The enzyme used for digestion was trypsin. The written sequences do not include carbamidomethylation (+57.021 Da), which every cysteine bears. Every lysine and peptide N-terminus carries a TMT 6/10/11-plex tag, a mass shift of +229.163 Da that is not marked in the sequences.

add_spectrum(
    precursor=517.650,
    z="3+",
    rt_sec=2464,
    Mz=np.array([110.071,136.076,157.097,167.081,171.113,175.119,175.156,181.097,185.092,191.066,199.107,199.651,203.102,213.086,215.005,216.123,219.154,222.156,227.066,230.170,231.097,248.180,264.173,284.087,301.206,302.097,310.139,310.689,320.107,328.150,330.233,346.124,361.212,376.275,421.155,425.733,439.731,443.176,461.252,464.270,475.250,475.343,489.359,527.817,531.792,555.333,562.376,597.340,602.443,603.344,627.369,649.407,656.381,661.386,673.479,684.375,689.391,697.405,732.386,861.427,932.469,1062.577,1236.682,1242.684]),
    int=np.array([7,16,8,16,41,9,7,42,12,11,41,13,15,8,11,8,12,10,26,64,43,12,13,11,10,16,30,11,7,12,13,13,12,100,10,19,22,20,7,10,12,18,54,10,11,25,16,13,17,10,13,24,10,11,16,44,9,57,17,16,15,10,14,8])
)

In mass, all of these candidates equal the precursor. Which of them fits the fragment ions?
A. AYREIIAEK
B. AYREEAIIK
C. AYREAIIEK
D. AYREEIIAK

Choose B, AYREEAIIK.

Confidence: confident
Peak identities:
376.275 → y1+
489.359 → y2+
602.443 → y3+
673.479 → y4+
301.206 → b1+
464.270 → b2+
310.689 → b3++
439.731 → b5++
475.250 → b6++
1062.577 → b7+
531.792 → b7++
603.344 → b3-NH3+
732.386 → b4-NH3+
861.427 → b5-NH3+
932.469 → b6-NH3+
136.076 → imm Y
230.170 → intact tag